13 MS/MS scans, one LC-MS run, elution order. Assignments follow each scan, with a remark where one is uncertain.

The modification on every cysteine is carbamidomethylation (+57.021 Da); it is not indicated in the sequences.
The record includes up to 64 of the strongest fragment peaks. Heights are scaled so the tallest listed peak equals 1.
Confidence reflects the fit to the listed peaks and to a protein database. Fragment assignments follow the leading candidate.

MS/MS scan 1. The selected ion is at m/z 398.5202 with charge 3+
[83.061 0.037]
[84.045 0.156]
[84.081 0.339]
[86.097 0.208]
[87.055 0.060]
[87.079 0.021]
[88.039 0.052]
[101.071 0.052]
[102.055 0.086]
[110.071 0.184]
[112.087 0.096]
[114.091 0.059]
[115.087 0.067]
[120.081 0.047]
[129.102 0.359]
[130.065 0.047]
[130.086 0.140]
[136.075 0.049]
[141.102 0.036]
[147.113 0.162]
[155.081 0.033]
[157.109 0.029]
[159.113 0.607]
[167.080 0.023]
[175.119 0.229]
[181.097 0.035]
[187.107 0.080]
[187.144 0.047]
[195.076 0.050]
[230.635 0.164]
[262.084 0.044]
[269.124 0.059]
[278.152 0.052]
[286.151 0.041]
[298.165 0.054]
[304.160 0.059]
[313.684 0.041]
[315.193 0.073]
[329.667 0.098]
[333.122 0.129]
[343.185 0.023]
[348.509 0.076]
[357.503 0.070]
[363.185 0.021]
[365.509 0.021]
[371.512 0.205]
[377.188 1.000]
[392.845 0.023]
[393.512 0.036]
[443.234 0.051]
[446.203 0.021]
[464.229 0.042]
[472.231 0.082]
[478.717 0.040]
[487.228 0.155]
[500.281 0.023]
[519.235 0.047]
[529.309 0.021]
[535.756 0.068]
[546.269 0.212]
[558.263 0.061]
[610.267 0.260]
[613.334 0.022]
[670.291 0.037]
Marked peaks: -
Possible identities: no reliable match

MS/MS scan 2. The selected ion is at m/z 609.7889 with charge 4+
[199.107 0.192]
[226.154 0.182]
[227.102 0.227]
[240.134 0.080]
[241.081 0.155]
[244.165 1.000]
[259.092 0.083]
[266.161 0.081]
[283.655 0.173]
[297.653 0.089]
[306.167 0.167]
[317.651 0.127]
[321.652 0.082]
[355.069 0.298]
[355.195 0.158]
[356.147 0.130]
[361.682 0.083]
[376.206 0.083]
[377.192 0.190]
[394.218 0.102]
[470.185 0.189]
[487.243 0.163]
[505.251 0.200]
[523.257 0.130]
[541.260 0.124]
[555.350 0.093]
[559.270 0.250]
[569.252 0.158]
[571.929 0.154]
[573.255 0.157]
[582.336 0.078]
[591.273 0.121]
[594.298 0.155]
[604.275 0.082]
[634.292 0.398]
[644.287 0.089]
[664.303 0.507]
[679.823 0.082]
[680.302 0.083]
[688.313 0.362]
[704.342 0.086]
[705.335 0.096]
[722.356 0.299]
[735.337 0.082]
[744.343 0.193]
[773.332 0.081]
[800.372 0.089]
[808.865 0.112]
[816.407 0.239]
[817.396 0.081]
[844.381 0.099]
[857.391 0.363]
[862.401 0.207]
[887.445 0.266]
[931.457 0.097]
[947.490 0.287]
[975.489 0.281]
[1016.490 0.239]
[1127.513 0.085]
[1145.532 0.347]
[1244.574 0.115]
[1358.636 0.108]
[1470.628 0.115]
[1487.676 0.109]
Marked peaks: -
Possible identities: no peptide assigned

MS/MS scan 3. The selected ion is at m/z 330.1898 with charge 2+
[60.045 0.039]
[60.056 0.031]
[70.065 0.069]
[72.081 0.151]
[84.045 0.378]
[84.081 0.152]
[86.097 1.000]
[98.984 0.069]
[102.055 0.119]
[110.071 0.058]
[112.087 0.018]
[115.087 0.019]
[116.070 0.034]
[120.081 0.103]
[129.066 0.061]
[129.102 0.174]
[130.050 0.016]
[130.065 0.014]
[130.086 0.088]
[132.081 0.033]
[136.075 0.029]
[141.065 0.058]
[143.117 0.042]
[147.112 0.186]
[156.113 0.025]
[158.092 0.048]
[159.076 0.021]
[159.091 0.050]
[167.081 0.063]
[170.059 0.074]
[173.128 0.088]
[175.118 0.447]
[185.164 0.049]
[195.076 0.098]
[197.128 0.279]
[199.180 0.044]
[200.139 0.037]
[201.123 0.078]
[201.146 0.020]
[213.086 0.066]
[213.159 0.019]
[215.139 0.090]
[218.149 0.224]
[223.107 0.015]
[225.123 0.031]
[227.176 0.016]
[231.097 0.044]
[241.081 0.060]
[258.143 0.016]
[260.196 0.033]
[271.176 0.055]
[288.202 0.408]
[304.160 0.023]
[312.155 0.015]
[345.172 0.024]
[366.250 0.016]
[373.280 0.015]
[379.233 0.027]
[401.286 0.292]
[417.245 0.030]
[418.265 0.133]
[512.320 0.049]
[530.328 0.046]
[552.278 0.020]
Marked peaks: -
Possible identities: unidentified

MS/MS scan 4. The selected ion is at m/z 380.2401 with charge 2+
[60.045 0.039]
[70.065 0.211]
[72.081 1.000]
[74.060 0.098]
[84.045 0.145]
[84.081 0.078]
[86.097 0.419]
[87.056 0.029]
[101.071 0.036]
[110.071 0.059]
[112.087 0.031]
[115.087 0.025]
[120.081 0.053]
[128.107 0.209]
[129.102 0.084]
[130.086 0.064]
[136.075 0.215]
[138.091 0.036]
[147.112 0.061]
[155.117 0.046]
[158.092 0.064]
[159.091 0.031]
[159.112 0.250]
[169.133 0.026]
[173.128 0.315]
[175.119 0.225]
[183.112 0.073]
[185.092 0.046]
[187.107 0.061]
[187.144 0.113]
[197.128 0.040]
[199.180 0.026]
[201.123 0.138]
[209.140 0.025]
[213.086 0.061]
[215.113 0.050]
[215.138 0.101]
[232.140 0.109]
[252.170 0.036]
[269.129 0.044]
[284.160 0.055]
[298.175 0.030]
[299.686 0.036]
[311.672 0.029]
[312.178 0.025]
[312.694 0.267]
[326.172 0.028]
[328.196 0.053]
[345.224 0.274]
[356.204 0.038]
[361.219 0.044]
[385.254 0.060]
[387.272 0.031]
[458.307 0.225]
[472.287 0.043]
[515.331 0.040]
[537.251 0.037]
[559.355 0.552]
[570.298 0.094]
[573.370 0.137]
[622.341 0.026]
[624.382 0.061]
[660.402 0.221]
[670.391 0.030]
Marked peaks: 72.08 -> imm(V), 74.06 -> imm(T), 86.10 -> imm(L/I), 112.09 -> imm(R-NH3), 158.09 -> y1-NH3, 173.13 -> a2, 175.12 -> y1, 183.11 -> b2-H2O, 187.14 -> int. TL-CO, 197.13 -> int. TL-H2O, 201.12 -> b2, 215.11 -> y2-NH3, 215.14 -> int. TL, 232.14 -> y2, 284.16 -> b3-H2O, 328.20 -> y3-NH3, 345.22 -> y3, 458.31 -> y4, 559.36 -> y5, 660.40 -> y6
Possible identities: {"VTTLIGR": "very high, 98%"}
Order taken from the database: none

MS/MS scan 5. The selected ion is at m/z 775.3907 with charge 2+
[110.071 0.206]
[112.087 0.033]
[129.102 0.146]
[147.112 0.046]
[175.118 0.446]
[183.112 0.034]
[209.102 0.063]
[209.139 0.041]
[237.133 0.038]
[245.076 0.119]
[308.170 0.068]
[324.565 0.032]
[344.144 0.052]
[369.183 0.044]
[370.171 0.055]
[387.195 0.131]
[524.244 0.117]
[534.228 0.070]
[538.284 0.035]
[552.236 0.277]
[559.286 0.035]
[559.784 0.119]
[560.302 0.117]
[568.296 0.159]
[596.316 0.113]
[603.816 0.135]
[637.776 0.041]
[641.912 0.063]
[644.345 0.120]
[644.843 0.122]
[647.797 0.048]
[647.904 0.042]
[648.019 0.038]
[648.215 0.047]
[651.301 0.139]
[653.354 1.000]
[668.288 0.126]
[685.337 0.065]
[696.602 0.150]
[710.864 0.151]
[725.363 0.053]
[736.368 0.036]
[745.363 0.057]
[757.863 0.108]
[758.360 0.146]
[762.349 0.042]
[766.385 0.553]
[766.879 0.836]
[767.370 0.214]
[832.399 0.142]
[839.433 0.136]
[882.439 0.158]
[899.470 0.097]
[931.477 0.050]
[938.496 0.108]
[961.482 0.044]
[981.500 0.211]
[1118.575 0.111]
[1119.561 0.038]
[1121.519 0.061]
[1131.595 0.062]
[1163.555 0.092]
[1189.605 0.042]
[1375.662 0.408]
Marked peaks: -
Possible identities: not identified

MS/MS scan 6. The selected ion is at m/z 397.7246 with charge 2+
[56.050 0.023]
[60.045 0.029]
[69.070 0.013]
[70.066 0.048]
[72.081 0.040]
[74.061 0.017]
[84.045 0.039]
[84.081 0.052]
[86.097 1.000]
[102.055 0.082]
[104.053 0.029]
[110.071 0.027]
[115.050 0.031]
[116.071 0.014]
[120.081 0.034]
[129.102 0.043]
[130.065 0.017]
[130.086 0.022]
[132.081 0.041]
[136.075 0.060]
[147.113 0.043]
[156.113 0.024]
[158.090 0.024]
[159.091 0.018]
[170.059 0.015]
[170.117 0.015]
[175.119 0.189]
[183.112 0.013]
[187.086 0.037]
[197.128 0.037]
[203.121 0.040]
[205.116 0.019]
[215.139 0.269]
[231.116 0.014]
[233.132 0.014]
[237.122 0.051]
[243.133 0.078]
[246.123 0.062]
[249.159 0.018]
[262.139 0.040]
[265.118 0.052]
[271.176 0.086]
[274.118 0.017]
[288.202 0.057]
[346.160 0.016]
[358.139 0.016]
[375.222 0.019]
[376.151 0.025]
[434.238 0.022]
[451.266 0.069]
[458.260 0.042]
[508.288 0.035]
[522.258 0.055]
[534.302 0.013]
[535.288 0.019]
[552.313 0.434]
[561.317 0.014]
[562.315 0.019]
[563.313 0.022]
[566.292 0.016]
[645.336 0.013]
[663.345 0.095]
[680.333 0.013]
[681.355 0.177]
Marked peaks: -
Possible identities: no reliable match

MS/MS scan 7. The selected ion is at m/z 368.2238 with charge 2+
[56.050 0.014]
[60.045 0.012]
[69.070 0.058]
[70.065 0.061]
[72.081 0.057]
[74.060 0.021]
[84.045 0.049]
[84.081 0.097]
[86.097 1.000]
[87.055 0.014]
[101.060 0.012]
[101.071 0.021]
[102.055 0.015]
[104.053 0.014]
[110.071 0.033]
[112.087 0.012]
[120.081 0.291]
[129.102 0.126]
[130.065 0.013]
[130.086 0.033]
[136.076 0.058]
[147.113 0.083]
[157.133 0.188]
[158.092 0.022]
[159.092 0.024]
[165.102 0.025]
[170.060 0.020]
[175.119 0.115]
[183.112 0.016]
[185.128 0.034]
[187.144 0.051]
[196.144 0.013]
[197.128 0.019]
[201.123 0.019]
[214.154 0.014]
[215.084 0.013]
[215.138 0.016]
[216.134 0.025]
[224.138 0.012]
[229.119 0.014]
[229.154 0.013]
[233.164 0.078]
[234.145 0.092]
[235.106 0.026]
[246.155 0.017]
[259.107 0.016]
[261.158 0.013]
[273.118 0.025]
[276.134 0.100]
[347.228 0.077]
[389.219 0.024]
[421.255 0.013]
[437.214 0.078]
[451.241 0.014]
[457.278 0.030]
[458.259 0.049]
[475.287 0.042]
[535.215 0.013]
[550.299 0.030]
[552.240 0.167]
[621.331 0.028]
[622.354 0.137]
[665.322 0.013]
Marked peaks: 60.05 -> imm(S), 84.08 -> imm(K-NH3), 86.10 -> imm(L/I), 120.08 -> imm(F), 129.10 -> y1-H2O, 130.09 -> y1-NH3, 147.11 -> y1, 157.13 -> a2, 183.11 -> int. IS-H2O, 185.13 -> b2, 201.12 -> int. IS, 214.15 -> a3, 216.13 -> y2-H2O, 224.14 -> b3-H2O, 233.16 -> int. FI-CO, 234.15 -> y2, 261.16 -> int. FI, 276.13 -> int. AGF, 347.23 -> y3, 389.22 -> b4, 622.35 -> y6
Possible identities: {"LAGFISK": "very low, 30%", "IAGFISK": "very low, 30%"}
I/L variants: identical fragment masses.

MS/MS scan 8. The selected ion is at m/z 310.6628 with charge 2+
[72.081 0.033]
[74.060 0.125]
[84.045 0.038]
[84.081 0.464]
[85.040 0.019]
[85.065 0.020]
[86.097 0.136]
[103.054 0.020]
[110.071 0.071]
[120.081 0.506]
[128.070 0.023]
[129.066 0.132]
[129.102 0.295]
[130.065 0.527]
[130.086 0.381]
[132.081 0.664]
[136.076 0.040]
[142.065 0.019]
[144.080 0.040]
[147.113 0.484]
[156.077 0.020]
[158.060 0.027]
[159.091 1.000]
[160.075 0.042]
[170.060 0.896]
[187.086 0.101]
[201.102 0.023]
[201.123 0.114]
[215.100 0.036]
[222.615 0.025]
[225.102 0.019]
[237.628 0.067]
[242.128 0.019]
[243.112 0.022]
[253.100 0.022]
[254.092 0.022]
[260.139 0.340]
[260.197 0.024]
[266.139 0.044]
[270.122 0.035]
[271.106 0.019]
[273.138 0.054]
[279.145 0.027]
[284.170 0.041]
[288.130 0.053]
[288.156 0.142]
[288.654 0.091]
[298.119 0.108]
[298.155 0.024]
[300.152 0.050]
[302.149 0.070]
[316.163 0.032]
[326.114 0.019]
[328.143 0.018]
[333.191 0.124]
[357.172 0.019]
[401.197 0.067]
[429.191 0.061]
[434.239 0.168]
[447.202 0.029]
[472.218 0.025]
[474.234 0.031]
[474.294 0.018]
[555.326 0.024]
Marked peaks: -
Possible identities: no confident match

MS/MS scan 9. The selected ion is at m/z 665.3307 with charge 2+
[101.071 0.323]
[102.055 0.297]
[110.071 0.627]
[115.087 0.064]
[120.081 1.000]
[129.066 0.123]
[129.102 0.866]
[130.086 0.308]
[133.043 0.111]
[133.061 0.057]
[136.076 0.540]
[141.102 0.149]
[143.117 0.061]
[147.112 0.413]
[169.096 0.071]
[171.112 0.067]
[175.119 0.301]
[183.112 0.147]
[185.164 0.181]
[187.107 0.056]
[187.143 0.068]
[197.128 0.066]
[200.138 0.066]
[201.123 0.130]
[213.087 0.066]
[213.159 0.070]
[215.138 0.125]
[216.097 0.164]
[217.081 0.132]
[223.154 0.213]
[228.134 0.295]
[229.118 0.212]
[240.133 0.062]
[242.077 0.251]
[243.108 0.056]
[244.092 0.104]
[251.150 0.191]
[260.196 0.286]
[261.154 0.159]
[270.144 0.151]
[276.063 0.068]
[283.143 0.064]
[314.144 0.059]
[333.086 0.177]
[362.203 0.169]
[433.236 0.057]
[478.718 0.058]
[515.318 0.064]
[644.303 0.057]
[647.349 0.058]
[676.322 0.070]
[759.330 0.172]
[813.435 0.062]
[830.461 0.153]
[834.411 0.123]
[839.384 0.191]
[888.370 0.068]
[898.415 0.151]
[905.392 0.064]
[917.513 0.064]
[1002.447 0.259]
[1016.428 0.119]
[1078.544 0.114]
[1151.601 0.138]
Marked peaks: -
Possible identities: none found

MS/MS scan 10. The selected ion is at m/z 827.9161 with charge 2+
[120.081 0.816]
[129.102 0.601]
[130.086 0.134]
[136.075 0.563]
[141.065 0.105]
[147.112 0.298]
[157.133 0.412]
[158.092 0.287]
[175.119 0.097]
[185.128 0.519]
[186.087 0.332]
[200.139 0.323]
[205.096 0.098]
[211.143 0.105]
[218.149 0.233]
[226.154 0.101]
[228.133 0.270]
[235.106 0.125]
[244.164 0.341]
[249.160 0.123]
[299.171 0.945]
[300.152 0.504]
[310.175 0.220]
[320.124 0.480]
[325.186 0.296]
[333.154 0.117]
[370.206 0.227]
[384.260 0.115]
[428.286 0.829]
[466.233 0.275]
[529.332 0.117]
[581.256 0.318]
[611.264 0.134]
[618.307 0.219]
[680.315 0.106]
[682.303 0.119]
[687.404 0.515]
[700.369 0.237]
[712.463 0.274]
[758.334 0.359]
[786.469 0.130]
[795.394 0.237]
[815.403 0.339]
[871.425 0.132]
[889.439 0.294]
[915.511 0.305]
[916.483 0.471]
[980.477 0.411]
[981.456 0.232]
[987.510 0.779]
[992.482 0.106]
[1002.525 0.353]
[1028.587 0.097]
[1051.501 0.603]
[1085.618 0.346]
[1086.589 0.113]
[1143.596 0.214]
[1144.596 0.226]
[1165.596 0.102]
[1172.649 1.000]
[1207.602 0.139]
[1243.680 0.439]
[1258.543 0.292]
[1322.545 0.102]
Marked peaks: -
Possible identities: unknown

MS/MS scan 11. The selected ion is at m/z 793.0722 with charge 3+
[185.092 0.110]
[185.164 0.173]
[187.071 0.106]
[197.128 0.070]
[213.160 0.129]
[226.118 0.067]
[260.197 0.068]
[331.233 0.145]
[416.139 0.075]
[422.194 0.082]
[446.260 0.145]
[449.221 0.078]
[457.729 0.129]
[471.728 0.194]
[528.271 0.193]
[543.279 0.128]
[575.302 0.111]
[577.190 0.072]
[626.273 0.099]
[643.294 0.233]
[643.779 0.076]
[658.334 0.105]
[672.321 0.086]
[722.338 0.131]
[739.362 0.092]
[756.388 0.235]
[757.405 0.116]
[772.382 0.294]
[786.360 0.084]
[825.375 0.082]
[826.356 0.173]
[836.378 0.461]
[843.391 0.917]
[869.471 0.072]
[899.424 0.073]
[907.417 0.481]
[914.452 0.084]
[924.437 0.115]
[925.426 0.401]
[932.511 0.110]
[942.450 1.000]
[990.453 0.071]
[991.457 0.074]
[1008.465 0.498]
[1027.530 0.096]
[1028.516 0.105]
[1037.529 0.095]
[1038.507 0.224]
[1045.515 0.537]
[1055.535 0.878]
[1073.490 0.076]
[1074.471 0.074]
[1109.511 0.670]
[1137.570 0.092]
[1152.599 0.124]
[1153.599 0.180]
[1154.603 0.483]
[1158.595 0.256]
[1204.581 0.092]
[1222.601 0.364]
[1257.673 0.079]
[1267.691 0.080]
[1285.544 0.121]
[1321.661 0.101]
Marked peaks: -
Possible identities: no confident match

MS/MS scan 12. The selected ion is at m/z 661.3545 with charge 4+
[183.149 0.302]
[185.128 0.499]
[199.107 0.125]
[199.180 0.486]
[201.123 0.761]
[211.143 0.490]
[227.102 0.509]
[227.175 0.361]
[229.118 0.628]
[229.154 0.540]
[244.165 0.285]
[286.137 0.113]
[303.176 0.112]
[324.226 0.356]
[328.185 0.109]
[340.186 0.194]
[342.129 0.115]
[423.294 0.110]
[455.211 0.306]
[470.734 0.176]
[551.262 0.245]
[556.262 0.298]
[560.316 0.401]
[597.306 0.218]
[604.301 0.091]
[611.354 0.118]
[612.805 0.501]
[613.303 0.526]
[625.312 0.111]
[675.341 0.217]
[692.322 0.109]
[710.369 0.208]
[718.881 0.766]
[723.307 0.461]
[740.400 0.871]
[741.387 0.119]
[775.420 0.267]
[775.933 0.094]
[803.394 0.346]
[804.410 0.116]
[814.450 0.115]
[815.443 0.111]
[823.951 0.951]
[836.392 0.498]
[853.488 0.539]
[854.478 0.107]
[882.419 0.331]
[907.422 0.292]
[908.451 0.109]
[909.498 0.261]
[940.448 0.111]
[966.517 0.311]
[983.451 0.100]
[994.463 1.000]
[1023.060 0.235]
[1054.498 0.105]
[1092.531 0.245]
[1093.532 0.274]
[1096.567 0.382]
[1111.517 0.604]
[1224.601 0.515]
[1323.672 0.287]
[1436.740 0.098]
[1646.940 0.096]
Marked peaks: 183.15 -> int. LP-CO, 185.13 -> b2, 199.11 -> int. PE-CO, 199.18 -> int. LL-CO, 211.14 -> int. LP, 227.10 -> int. PE, 227.18 -> int. LL, 286.14 -> int. LDG, 303.18 -> y3, 324.23 -> int. LPL, 340.19 -> int. PEL, 342.13 -> int. DPE, 423.29 -> int. PLLV, 455.21 -> int. DPEL, 470.73 -> y8²⁺, 556.26 -> y10²⁺, 560.32 -> y5, 604.30 -> y11-NH3²⁺, 612.81 -> y11²⁺, 613.30 -> y11²⁺ iso1, 675.34 -> y6, 710.37 -> b7, 718.88 -> y13²⁺, 775.42 -> y14²⁺, 803.39 -> y7, 815.44 -> y15-NH3²⁺, 823.95 -> y15²⁺, 882.42 -> b9, 940.45 -> y8, 966.52 -> y18²⁺, 1023.06 -> y19²⁺, 1054.50 -> y9, 1111.52 -> y10, 1224.60 -> y11, 1323.67 -> y12, 1436.74 -> y13
Possible identities: {"ALADPELDGLPLLVLGNHQDKEGAR as its M+1 isotope": "high, 90%"}
Order taken from the database: A1-L2, A3-E6, D8-G9, K21-E22, G23-R25
Apparently also in the isolation window: DLVSAIGDFCPK, 2+, precursor 661.33. Ions: 229.12 -> b2, 244.17 -> y2, 328.19 -> b3, 551.26 -> y4, 723.31 -> y6, 836.39 -> y7, 994.46 -> y9, 1093.53 -> y10

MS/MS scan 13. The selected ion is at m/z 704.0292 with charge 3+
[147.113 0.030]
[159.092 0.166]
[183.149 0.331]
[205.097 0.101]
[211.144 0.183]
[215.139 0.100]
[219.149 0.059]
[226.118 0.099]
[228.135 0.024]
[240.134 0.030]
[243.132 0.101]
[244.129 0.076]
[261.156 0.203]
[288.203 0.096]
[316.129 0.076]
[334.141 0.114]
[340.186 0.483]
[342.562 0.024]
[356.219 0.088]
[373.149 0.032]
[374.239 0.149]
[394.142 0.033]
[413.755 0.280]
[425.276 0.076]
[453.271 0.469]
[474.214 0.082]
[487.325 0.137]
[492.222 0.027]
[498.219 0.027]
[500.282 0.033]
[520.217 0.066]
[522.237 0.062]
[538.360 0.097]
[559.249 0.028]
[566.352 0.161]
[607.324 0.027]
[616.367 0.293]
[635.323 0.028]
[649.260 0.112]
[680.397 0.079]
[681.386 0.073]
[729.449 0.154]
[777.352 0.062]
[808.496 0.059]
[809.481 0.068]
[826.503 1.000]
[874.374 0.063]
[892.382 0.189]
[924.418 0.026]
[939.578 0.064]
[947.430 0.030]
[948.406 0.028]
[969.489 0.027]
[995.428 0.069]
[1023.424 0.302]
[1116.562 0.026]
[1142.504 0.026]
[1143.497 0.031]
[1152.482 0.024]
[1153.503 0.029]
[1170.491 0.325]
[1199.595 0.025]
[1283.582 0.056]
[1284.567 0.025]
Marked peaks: -
Possible identities: no confident match

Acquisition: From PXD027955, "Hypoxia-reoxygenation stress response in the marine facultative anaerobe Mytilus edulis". Sample source (organism): Mytilus edulis. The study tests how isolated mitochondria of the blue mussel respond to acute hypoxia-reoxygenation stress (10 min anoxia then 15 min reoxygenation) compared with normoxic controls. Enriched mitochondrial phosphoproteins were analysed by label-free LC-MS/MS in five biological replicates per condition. Recorded for this sample: material: digestive gland mitochondria; extract: phosphoprotein enrichment; treatment: hypoxia-reoxygenation (10 min anoxia, 15 min reoxygenation). Proteolytic enzyme: trypsin. Acquisition instrument: Q Exactive.